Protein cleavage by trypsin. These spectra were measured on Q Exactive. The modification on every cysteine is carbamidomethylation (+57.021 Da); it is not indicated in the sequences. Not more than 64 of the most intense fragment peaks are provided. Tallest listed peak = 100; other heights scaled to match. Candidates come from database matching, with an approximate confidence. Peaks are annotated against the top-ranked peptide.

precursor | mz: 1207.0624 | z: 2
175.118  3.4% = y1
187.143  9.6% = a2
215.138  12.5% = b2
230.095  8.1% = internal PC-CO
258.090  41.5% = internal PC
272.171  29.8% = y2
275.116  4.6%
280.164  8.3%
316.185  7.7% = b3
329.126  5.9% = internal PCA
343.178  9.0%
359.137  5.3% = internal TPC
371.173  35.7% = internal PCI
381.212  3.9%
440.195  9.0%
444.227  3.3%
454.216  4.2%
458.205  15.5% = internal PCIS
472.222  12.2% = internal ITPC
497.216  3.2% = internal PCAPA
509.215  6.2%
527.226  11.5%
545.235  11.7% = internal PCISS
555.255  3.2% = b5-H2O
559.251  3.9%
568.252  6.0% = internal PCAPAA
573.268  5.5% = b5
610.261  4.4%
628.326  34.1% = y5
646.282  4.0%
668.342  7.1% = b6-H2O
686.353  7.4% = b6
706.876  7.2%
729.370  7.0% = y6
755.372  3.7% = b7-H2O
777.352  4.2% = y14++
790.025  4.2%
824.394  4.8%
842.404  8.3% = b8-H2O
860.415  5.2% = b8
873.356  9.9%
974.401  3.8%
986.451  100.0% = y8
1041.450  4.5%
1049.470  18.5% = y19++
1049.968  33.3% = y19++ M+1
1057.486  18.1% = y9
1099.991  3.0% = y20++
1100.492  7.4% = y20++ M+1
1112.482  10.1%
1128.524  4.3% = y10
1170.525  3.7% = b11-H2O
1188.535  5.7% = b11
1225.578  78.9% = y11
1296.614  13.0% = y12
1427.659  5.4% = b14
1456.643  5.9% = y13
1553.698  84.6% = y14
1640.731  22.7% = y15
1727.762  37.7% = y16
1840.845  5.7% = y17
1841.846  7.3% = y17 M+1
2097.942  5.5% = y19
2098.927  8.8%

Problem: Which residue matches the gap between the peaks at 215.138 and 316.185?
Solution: Measured gap 101.047 versus residue mass 101.048: a match to threonine (T).

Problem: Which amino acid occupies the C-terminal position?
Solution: Arginine, i.e. R.

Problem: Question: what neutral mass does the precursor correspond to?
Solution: (m/z − 1.00728) × 2 = 2412.110 Da.

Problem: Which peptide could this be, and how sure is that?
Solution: TITPCISSPCAPAAPCTPCVPR (0.99)

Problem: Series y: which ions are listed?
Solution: y1, y2, y5, y6, y8, y9, y10, y11, y12, y13, y14, y15, y16, y17, y19 and y20.

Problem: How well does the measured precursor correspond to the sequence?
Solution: Error in ppm: +1.8 (calculated m/z 1207.0602).